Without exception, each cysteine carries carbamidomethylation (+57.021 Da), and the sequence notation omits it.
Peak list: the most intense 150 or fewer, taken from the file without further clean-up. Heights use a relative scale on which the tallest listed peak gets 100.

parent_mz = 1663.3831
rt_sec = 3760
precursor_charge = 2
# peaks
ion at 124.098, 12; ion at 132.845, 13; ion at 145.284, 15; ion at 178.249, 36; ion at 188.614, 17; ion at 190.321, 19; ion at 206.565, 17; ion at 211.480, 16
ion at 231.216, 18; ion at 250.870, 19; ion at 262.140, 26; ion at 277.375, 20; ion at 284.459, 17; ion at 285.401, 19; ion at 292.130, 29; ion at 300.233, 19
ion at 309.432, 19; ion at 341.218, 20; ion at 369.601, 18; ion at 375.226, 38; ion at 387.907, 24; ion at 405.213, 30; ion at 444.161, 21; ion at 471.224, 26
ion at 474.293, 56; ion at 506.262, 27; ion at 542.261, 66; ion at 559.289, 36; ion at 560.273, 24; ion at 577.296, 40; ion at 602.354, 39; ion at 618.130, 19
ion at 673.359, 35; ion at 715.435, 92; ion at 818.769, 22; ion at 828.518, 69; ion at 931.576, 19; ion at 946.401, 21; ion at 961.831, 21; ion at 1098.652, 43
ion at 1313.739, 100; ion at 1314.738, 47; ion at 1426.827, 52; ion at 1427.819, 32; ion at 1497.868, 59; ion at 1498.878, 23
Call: (pyro)-QYITAIMNGEVNGVQNLALSQGNVILQVLDK (90%)
Modified residues: cyclisation to pyroglutamate on the N-terminus | Chemical formula: C146H241N39O47S | Calculated mass: 3324.7388 Da | Error: +3.9 ppm | Share of listed intensity explained: 58% | Backbone bonds with an ion: 12 of 30
Peak assignments:
y2: 262.140
int(LQV): 341.218
y3: 375.226
b4-H2O: 471.224
y4: 474.293
b5-H2O: 542.261
b5: 560.273
y5: 602.354
b6: 673.359
y6: 715.435
y7: 828.518
y10: 1098.652
y12: 1313.739
y12 13C: 1314.738
y13: 1426.827
y13 13C: 1427.819
y14: 1497.868
y14 13C: 1498.878

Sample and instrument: Material from Prevotella intermedia ATCC 25611 = DSM 20706 was analysed. The sample: strain: ATCC 25611. Proteins were subjected to digestion with trypsin. Measurements were performed with Orbitrap Fusion Lumos as the instrument.